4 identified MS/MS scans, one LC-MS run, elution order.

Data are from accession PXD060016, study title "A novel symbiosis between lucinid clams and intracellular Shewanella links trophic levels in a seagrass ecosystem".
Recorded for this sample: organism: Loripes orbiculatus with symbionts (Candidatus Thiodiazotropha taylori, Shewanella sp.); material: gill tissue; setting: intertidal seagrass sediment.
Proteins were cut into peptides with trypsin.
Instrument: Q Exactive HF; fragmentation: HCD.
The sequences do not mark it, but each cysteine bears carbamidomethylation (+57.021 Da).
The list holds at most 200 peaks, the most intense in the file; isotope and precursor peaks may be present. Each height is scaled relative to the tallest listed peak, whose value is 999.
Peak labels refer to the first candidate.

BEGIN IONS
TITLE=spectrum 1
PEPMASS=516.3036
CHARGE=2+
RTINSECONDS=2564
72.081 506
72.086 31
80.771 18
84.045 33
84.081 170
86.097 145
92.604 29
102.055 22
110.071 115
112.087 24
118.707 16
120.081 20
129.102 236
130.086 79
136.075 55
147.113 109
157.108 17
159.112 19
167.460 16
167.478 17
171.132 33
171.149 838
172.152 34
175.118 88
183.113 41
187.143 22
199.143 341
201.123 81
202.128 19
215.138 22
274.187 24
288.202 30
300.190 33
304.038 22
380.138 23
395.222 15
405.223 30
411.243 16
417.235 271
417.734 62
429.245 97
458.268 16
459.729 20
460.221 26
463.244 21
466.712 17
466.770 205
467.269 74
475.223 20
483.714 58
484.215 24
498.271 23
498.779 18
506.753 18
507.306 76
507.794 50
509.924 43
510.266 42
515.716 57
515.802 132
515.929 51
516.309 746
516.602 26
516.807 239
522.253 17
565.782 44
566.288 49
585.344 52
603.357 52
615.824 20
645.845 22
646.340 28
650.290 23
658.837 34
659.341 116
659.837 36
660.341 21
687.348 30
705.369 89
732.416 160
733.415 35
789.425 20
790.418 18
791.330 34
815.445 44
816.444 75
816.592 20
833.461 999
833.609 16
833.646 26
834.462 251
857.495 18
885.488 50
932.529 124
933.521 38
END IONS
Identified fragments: y1+ 147.113; y4+ 429.245; y5+ 585.344; y6+ 732.416; y7+ 833.461; y7++ 417.235; y8+ 932.529; y8++ 466.770; b2+ 199.143; b3+ 300.190; b5+ 603.357; b8+ 885.488; y1-H2O+ 129.102; y1-NH3+ 130.086; y7-H2O+ 815.445; y7-NH3+ 816.444; a2+ 171.149; a8+ 857.495; prec-NH3++ 507.794; int VT-H2O 183.113; int VT 201.123; int TFR 405.223; V immonium 72.081; Q-NH3 immonium 84.045; K-NH3 immonium 84.081; R-NH3 immonium 112.087; F immonium 120.081; a2+ iso1 172.152; int VT iso1 202.128; y7++ iso1 417.734; y8++ iso1 467.269; y6+ iso1 733.415; y7+ iso1 834.462
Sequence: VVTFRPGQK
Chance of being right: 90%
Error: +0.3 ppm

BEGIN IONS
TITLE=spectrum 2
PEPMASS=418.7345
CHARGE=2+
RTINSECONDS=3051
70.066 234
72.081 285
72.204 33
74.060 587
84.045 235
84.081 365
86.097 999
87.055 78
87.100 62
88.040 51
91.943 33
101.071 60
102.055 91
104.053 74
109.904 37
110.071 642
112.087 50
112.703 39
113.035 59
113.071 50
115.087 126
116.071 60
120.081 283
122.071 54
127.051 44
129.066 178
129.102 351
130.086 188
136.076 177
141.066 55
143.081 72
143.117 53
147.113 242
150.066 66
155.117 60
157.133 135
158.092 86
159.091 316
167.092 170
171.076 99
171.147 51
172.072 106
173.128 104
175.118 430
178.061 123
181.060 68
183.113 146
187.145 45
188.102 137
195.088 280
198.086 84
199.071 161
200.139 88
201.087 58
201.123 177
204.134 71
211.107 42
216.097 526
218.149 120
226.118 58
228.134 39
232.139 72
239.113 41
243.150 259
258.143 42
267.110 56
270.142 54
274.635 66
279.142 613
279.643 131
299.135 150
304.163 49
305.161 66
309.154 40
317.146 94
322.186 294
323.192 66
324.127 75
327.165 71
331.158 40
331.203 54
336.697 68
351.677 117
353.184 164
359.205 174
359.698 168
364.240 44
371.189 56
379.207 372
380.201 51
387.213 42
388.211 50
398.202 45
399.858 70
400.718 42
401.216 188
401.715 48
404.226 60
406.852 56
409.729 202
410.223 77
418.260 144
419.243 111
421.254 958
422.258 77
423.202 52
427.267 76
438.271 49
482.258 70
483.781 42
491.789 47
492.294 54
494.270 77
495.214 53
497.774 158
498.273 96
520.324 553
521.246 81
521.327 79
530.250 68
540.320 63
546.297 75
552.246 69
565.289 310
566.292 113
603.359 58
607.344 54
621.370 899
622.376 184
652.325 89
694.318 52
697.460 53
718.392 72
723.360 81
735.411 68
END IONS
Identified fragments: y1+ 175.118; y2+ 322.186; y3+ 421.254; y4+ 520.324; y5+ 621.370; y6+ 735.411; b2+ 216.097; b3+ 317.146; y1-NH3+ 158.092; y2-NH3+ 305.161; y3-NH3+ 404.226; y5-H2O+ 603.359; y6-NH3+ 718.392; y6-H2O++ 359.205; y6-NH3++ 359.698; b2-H2O+ 198.086; b2-NH3+ 199.071; b3-H2O+ 299.135; b4-H2O+ 398.202; a1+ 74.060; a2+ 188.102; prec-H2O++ 409.729; prec-NH3++ 410.223; V immonium 72.081; N immonium 87.055; R-NH3 immonium 112.087; F immonium 120.081; y2+ iso1 323.192; y3+ iso1 422.258; y4+ iso1 521.327; y5+ iso1 622.376
Sequence: TNTVVFR
Chance of being right: 95%
Error: -0.9 ppm

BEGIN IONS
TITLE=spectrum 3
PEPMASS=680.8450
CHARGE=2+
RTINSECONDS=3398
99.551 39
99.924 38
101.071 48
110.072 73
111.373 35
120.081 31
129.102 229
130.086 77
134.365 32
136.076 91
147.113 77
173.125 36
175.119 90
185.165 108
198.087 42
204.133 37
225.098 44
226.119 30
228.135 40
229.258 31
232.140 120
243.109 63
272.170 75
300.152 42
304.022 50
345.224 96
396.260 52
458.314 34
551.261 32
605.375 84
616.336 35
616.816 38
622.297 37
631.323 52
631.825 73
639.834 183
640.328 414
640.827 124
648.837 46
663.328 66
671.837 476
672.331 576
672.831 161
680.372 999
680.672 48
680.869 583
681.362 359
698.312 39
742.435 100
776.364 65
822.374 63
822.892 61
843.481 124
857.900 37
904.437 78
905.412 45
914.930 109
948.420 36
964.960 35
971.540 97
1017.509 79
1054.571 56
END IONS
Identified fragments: y1+ 175.119; y2+ 232.140; y3+ 345.224; y4+ 458.314; y5+ 605.375; y6+ 742.435; y7+ 843.481; y9+ 971.540; y11++ 616.816; b2+ 243.109; y10-CH4SO+ 1054.571; b2-H2O+ 225.098; a1+ 101.071; prec-H2O++ 671.837; prec-NH3++ 672.331; H immonium 110.072; F immonium 120.081; prec-NH3++ iso1 672.831
Sequence: QNM[+15.9949]GATHFIIGR
Chance of being right: 99%
Error: +2.7 ppm

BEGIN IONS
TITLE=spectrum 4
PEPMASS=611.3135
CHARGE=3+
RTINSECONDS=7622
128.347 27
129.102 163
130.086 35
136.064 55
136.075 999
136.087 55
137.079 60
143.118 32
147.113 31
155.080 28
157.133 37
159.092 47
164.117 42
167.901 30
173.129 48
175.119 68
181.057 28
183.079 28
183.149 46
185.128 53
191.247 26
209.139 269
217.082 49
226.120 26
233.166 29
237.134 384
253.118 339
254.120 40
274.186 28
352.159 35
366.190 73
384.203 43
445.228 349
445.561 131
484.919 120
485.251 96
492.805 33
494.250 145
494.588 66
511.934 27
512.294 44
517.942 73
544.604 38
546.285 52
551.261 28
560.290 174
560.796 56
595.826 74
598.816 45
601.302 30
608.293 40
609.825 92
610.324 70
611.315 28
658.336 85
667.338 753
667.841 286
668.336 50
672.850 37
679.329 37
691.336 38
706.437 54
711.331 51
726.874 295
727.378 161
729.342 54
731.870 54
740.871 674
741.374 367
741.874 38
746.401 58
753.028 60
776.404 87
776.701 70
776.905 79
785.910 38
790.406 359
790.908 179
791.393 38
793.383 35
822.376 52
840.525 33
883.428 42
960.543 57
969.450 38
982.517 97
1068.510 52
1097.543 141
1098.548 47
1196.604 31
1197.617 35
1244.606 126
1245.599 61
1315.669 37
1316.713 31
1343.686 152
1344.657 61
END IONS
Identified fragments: y2+ 253.118; b2+ 237.134; b3+ 384.203; b4+ 512.294; b8+ 982.517; b9++ 560.290; b11++ 667.338; b12++ 740.871; b13++ 790.406; b3-H2O+ 366.190; b11-H2O+ 1315.669; b11-H2O++ 658.336; b12-H2O++ 731.870; a2+ 209.139; int HVD 352.159; Y immonium 136.075; Y immonium iso1 137.079; y2+ iso1 254.120; b9++ iso1 560.796; b11++ iso1 667.841; b11++ iso2 668.336; b12++ iso1 741.374; b12++ iso2 741.874; b13++ iso1 790.908
Sequence: HVFKPMIEHVDFVYA
Chance of being right: 95%
Error: +3.2 ppm